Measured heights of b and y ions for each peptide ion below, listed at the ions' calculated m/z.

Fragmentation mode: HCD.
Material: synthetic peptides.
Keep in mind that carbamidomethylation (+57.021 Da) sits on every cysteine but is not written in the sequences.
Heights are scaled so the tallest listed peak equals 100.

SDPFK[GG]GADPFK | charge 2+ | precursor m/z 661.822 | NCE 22
147.113 ... 1 (y1)
203.066 ... 2 (b2)
391.234 ... 13 (y3)
447.187 ... 1 (b4)
506.261 ... 2 (y4)
560.793 ... 100 (y9^2+)
618.306 ... 2 (y10^2+)
634.320 ... 12 (y6)
689.325 ... 5 (b5)
817.384 ... 2 (b7)
876.457 ... 4 (y7)
932.411 ... 11 (b8)
1023.526 ... 2 (y8)
1120.579 ... 3 (y9)
1176.532 ... 1 (b10)

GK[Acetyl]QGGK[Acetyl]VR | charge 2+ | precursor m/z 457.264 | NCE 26
175.119 ... 6 (y1)
228.134 ... 68 (b2)
274.187 ... 6 (y2)
343.701 ... 8 (y6^2+)
356.193 ... 10 (b3)
413.214 ... 2 (b4)
428.754 ... 8 (y7^2+)
444.293 ... 2 (y3)
501.314 ... 10 (y4)
558.336 ... 77 (y5)
686.394 ... 100 (y6)

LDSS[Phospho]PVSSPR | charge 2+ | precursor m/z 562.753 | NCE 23
229.118 ... 50 (b2)
272.172 ... 17 (y2)
316.150 ... 12 (b3)
321.682 ... 7 (y6^2+)
359.204 ... 32 (y3)
405.181 ... 4 (y7^2+)
446.236 ... 39 (y4)
448.697 ... 49 (y8^2+)
483.149 ... 14 (b4)
506.211 ... 16 (y9^2+)
545.304 ... 6 (y5)
642.357 ... 100 (y6)
679.270 ... 14 (b6)
766.302 ... 5 (b7)
809.355 ... 12 (y7)
896.387 ... 43 (y8)
1011.414 ... 25 (y9)

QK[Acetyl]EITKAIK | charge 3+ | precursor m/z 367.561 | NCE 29
147.113 ... 100 (y1)
230.168 ... 8 (y4^2+)
260.197 ... 33 (y2)
280.692 ... 35 (y5^2+)
299.171 ... 8 (b2)
331.234 ... 81 (y3)
337.234 ... 23 (y6^2+)
401.755 ... 13 (y7^2+)
428.214 ... 14 (b3)
459.329 ... 46 (y4)
477.785 ... 6 (b8^2+)
486.808 ... 14 (y8^2+)
541.298 ... 5 (b4)
560.377 ... 64 (y5)
673.461 ... 14 (y6)
802.503 ... 9 (y7)

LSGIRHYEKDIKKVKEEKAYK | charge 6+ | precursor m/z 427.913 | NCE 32
147.113 ... 100 (y1)
191.110 ... 5 (y3^2+)
201.123 ... 29 (b2)
255.158 ... 7 (y4^2+)
258.145 ... 24 (b3)
310.176 ... 79 (y2)
319.679 ... 12 (y5^2+)
374.889 ... 7 (y9^3+)
381.213 ... 76 (y3)
384.200 ... 5 (y6^2+)
417.587 ... 26 (y10^3+)
448.248 ... 33 (y7^2+)
455.282 ... 95 (y11^3+)
497.782 ... 38 (y8^2+)
509.308 ... 31 (y4)
536.322 ... 14 (y13^3+)
561.830 ... 100 (y9^2+)
600.312 ... 38 (b10^2+)
625.877 ... 64 (y10^2+)
633.691 ... 7 (y15^3+)
638.351 ... 26 (y5)
679.377 ... 12 (y16^3+)
682.419 ... 10 (y11^2+)
685.385 ... 52 (b17^3+)
731.411 ... 7 (y17^3+)
739.932 ... 14 (y12^2+)
767.393 ... 45 (y6)
895.488 ... 36 (y7)
994.557 ... 21 (y8)

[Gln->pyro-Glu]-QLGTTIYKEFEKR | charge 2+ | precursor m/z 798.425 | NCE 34
175.119 ... 33 (y1)
225.123 ... 8 (b2)
282.145 ... 2 (b3)
303.214 ... 48 (y2)
383.193 ... 21 (b4)
418.735 ... 3 (y6^2+)
432.257 ... 7 (y3)
484.240 ... 14 (b5)
500.267 ... 12 (y7^2+)
556.809 ... 7 (y8^2+)
579.325 ... 44 (y4)
597.324 ... 5 (b6)
607.332 ... 10 (y9^2+)
657.856 ... 4 (y10^2+)
686.367 ... 7 (y11^2+)
708.367 ... 38 (y5)
760.388 ... 1 (b7)
836.462 ... 51 (y6)
999.526 ... 100 (y7)
1017.525 ... 5 (b9)
1112.610 ... 26 (y8)
1164.594 ... 1 (b10)
1213.658 ... 17 (y9)
1293.636 ... 2 (b11)
1371.727 ... 1 (y11)
1421.731 ... 1 (b12)

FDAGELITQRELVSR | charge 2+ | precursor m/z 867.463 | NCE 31
175.119 ... 8 (y1)
262.151 ... 2 (y2)
263.103 ... 4 (b2)
474.303 ... 5 (y4)
520.204 ... 3 (b5)
551.322 ... 2 (y9^2+)
603.346 ... 3 (y5)
607.864 ... 10 (y10^2+)
630.815 ... 2 (b11^2+)
633.288 ... 3 (b6)
700.896 ... 2 (y12^2+)
736.415 ... 100 (y13^2+)
746.372 ... 6 (b7)
1260.622 ... 2 (b11)
1472.774 ... 2 (b13)

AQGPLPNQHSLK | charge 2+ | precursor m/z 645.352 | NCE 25
147.113 ... 5 (y1)
200.103 ... 25 (b2)
257.124 ... 9 (b3)
260.197 ... 3 (y2)
347.229 ... 6 (y3)
412.225 ... 6 (y7^2+)
467.261 ... 11 (b5)
468.767 ... 1 (y8^2+)
484.288 ... 4 (y4)
517.293 ... 20 (y9^2+)
545.804 ... 100 (y10^2+)
572.299 ... 2 (b11^2+)
609.833 ... 6 (y11^2+)
612.346 ... 2 (y5)
726.389 ... 2 (y6)
806.416 ... 3 (b8)
823.442 ... 59 (y7)
936.526 ... 3 (y8)
943.474 ... 3 (b9)
1030.506 ... 2 (b10)
1033.579 ... 11 (y9)
1090.600 ... 40 (y10)
1143.591 ... 4 (b11)

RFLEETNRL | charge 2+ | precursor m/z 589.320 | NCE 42
132.102 ... 49 (y1)
304.177 ... 20 (b2)
417.261 ... 54 (b3)
503.294 ... 29 (y4)
511.269 ... 23 (y8^2+)
523.773 ... 27 (b8^2+)
546.303 ... 92 (b4)
632.336 ... 33 (y5)
675.346 ... 87 (b5)
761.379 ... 100 (y6)
776.394 ... 48 (b6)
874.463 ... 58 (y7)
890.437 ... 74 (b7)
1021.531 ... 81 (y8)

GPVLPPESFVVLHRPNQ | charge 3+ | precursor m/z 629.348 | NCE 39
147.076 ... 5 (y1)
155.081 ... 100 (b2)
254.150 ... 66 (b3)
261.119 ... 2 (y2)
326.170 ... 4 (y5^2+)
358.172 ... 12 (y3)
367.234 ... 6 (b4)
382.712 ... 1 (y6^2+)
432.246 ... 1 (y7^2+)
481.780 ... 2 (y8^2+)
514.273 ... 16 (y4)
555.314 ... 1 (y9^2+)
598.830 ... 4 (y10^2+)
651.332 ... 30 (y5)
663.352 ... 3 (y11^2+)
711.878 ... 17 (y12^2+)
760.404 ... 41 (y13^2+)
764.416 ... 30 (y6)
863.485 ... 32 (y7)
962.553 ... 18 (y8)
1109.621 ... 7 (y9)
1196.653 ... 14 (y10)
1325.696 ... 8 (y11)
1422.749 ... 17 (y12)

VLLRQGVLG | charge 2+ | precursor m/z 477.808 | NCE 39
189.123 ... 61 (y2)
213.160 ... 28 (b2)
326.244 ... 2 (b3)
334.216 ... 5 (b6^2+)
482.345 ... 14 (b4)
610.404 ... 4 (b5)
629.373 ... 15 (y6)
667.425 ... 100 (b6)
742.457 ... 80 (y7)
766.493 ... 100 (b7)
855.541 ... 23 (y8)

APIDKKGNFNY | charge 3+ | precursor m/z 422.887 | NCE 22
169.097 ... 22 (b2)
182.081 ... 59 (y1)
282.181 ... 6 (b3)
296.124 ... 3 (y2)
397.208 ... 9 (b4)
412.735 ... 3 (b8^2+)
435.727 ... 6 (y7^2+)
486.269 ... 16 (b9^2+)
493.241 ... 3 (y8^2+)
543.291 ... 100 (b10^2+)
549.783 ... 25 (y9^2+)
598.309 ... 62 (y10^2+)
985.474 ... 2 (y8)

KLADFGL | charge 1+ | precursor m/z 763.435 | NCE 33
132.102 ... 3 (y1)
189.123 ... 12 (y2)
242.186 ... 13 (b2)
313.223 ... 56 (b3)
336.192 ... 40 (y3)
428.250 ... 100 (b4)
451.219 ... 7 (y4)
522.256 ... 13 (y5)
575.319 ... 58 (b5)
632.340 ... 26 (b6)
635.340 ... 8 (y6)